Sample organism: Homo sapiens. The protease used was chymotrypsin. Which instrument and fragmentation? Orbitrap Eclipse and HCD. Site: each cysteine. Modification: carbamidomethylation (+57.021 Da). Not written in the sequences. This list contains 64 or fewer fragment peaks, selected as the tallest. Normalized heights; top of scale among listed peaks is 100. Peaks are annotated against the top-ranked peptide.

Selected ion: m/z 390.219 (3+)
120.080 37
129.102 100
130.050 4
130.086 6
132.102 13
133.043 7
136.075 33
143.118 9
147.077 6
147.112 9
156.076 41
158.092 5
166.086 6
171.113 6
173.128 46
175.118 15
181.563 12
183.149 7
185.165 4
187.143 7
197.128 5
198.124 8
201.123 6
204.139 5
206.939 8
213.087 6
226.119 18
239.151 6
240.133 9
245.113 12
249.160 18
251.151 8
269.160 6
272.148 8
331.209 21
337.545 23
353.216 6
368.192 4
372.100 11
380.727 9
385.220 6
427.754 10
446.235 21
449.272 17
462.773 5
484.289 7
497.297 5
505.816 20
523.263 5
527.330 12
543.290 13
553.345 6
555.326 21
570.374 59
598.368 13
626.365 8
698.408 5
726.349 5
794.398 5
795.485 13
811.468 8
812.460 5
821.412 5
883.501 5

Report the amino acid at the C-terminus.
The residue is arginine (R).

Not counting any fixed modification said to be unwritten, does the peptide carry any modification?
None.

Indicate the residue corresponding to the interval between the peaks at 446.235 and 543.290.
A gap of 97.055 fits proline (P), residue mass 97.053.

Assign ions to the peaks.
m/z 120.080: b2-NH3++
m/z 158.092: y1-NH3
m/z 175.118: y1
m/z 239.151: b2-NH3
m/z 240.133: AAP internal
m/z 269.160: b5-H2O++
m/z 272.148: y5++
m/z 331.209: y3
m/z 368.192: b3-NH3
m/z 385.220: b3
m/z 446.235: y4
m/z 484.289: b4
m/z 527.330: a5
m/z 543.290: y5
m/z 555.326: b5
m/z 598.368: a6
m/z 626.365: b6
m/z 821.412: b8-NH3

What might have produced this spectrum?
- VREVAAPDVGR 0.99

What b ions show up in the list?
b3, b4, b5 and b6.

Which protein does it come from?
Flotillin-2 (FLOT2, Q14254), residues 134 to 144.

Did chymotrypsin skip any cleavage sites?
None.